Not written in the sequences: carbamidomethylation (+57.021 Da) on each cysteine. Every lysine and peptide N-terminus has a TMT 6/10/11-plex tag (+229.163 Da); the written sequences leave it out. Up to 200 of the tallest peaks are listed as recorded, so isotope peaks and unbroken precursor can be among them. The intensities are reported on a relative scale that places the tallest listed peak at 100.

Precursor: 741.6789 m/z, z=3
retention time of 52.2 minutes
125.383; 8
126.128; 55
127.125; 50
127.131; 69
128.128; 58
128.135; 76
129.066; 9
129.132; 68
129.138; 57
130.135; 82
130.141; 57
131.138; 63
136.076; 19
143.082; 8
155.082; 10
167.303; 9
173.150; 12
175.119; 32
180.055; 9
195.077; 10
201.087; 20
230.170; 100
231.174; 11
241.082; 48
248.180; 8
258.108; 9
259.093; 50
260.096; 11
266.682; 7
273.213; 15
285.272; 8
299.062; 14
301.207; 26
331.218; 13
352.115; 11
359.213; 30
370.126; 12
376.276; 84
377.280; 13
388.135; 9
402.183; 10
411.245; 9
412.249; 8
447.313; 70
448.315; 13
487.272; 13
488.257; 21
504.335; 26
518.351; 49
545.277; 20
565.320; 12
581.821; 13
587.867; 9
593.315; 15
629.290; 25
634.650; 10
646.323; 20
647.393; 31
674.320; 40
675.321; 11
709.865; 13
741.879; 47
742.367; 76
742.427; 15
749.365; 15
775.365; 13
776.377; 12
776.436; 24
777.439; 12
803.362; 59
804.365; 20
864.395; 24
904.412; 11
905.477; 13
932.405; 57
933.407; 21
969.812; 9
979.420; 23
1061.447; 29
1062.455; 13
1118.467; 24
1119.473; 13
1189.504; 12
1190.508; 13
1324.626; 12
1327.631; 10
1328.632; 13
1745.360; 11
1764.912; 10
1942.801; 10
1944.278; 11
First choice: EEGEEEEGAEEEEAAK
Estimated probability: 99%
Calculated monoisotopic mass: 2222.0116 Da; Precursor mass error: +1.5 ppm; Matched intensity: 72%; Backbone bonds with an ion: 15 of 15; From protein: Neurofilament light polypeptide (Nefl, P08551); Residues: 485-500; Measured neutral mass: 2222.015 Da
What each peak is:
126.128 reporter
127.125 reporter
127.131 reporter
128.128 reporter
128.135 reporter
129.066 int(GA)
129.132 reporter
129.138 reporter
130.135 reporter
130.141 reporter
131.138 reporter
143.082 int(AA)
201.087 int(AE)
230.170 intact tag
231.174 intact tag iso1
241.082 int(EE-H2O)
258.108 int(EGA)
259.093 int(EE)
260.096 int(EE) iso1
331.218 a1+
359.213 b1+
370.126 int(EEE-H2O)
376.276 y1+
377.280 y1+ iso1
388.135 int(EEE)
447.313 y2+
448.315 y2+ iso1
488.257 b2+
518.351 y3+
545.277 b3+
646.323 a4+
647.393 y4+
674.320 b4+
675.321 b4+ iso1
775.365 y12++
776.436 y5+
777.439 y5+ iso1
803.362 b5+
804.365 b5+ iso1
904.412 a6+
905.477 y6+
932.405 b6+
933.407 b6+ iso1
1061.447 b7+
1062.455 b7+ iso1
1118.467 b8+
1119.473 b8+ iso1
1189.504 b9+
1190.508 b9+ iso1

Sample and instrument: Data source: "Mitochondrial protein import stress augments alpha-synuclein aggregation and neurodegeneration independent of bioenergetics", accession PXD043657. Sampled organism(s): Mus musculus. Sample conditions: material: spinal cord, Triton X-100 insoluble fraction; extract: 0.5% Triton X-100 insoluble fraction. Proteolytic enzyme: trypsin. Acquisition instrument: Orbitrap Fusion Lumos.